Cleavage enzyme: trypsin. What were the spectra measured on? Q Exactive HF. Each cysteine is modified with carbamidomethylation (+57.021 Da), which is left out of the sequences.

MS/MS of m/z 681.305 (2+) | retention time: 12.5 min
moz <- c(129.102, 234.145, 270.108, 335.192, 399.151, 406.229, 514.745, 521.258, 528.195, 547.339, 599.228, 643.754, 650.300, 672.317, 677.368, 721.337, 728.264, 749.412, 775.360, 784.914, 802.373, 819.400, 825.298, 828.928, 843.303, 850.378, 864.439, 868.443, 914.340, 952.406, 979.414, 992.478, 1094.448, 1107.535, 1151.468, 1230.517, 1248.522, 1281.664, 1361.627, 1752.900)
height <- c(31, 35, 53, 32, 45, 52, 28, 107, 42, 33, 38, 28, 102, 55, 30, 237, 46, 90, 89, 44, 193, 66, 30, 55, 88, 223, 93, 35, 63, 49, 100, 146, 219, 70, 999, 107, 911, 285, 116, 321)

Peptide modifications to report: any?
No, there is none to report.

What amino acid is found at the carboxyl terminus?
Lysine (K).

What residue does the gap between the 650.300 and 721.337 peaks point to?
They sit 71.037 apart, and that matches alanine (A) (residue mass 71.037).

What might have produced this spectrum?
LPGDEEAEDATSK, very high

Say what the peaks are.
- 234.145: y2
- 335.192: y3
- 406.229: y4
- 521.258: y5
- 650.300: y6
- 721.337: y7
- 850.378: y8
- 979.414: y9
- 1094.448: y10
- 1151.468: y11
- 1248.522: y12
- 129.102: y1-H2O
- 1230.517: y12-H2O
- 270.108: PGD internal
- 399.151: PGDE internal
- 528.195: PGDEE internal
- 599.228: PGDEEA internal